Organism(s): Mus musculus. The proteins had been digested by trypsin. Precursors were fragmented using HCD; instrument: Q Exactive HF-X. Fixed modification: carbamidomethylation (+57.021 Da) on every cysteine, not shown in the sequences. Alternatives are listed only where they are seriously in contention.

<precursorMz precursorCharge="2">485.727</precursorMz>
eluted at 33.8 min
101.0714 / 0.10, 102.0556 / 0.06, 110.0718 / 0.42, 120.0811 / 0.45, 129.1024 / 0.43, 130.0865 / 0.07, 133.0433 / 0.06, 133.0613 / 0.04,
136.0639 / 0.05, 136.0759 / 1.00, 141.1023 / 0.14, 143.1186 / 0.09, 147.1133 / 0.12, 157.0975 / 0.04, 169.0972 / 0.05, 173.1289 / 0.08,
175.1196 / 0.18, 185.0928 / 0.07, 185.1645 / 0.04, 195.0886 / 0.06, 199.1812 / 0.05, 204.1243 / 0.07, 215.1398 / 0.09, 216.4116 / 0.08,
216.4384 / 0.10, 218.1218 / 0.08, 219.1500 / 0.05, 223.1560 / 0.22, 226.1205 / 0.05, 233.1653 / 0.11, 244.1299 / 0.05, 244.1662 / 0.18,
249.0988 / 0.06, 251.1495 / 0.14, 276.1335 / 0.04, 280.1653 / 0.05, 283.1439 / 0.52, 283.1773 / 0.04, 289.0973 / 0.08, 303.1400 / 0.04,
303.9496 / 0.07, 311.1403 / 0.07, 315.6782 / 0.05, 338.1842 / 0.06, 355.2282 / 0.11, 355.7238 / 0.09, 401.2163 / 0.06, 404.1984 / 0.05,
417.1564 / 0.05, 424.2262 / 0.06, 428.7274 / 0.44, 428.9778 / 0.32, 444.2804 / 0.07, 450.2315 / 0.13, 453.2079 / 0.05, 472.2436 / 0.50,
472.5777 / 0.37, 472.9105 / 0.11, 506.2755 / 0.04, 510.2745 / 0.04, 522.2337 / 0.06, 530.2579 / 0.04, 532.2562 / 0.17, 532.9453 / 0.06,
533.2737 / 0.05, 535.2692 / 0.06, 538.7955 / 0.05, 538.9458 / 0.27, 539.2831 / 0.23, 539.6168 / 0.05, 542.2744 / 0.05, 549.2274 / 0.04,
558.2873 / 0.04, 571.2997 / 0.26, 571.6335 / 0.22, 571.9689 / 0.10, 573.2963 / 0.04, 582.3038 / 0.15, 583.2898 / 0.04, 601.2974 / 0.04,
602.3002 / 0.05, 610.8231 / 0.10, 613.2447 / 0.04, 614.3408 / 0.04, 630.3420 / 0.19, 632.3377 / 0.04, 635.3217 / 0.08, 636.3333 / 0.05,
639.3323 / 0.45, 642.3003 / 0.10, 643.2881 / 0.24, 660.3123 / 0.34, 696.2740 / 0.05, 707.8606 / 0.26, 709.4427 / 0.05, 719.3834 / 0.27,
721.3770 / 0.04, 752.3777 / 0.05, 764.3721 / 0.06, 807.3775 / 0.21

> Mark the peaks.
immonium Q 101.0714, immonium F 120.0811, y1-H2O 129.1024, y1-NH3 130.0865, immonium C(cam) 133.0433, immonium Y 136.0759, y1 147.1133, y2 244.1662, a2 283.1439, b2 311.1403, y6²⁺ 404.1984, int. QCQ 417.1564, y4 532.2562, y5-NH3 643.2881, y5 660.3123, y6 807.3775

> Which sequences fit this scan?
YFQCQPK
Certainty: confident
Runners-up: none found

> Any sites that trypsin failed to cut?
Count: 0.

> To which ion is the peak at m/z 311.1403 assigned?
The ion b2 gives the peak at m/z 311.1403; it corresponds to the first 2 residues (YF), charge 1+.

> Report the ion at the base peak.
That's immonium Y at m/z 136.0759, in other words the immonium ion of tyrosine.

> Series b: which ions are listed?
b2.